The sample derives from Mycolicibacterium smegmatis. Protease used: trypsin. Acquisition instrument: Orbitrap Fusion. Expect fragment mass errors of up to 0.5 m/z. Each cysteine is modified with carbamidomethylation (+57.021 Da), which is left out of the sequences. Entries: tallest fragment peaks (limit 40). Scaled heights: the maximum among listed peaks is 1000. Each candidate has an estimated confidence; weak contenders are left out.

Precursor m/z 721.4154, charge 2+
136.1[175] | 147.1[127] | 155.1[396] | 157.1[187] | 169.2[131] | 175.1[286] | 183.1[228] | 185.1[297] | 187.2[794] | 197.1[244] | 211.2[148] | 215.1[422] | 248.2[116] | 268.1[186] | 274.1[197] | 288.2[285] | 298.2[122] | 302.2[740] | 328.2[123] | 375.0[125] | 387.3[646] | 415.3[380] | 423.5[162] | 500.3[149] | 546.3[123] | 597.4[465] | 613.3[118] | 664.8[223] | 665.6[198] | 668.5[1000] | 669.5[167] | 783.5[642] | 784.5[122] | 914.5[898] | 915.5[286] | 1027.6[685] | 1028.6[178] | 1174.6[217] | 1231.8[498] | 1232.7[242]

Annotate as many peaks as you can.
175.1 -> y1, 288.2 -> y2, 597.4 -> y5, 668.5 -> y6, 783.5 -> y7, 914.5 -> y8, 1027.6 -> y9, 1174.6 -> y10, 1231.8 -> y11, 664.8 -> y12(2+), 211.2 -> b2, 268.1 -> b3, 415.3 -> b4, 157.1 -> y1-H2O, 183.1 -> a2, 387.3 -> a4, 500.3 -> y4 or a5, 669.5 -> y6 M+1, 784.5 -> y7 M+1, 915.5 -> y8 M+1, 1028.6 -> y9 M+1, 1232.7 -> y11 M+1

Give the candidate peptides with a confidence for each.
- LPGFLMDAPVILR: 0.99

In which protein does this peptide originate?
Fatty-acid-CoA ligase FadD6 (fadD6, I7GER0), residues 20 to 32.

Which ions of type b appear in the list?
b2, b3 and b4.

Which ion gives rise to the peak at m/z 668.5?
What appears at m/z 668.5 is y6, namely the last 6 residues (APVILR), charge 1+.

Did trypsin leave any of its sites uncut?
No site was missed.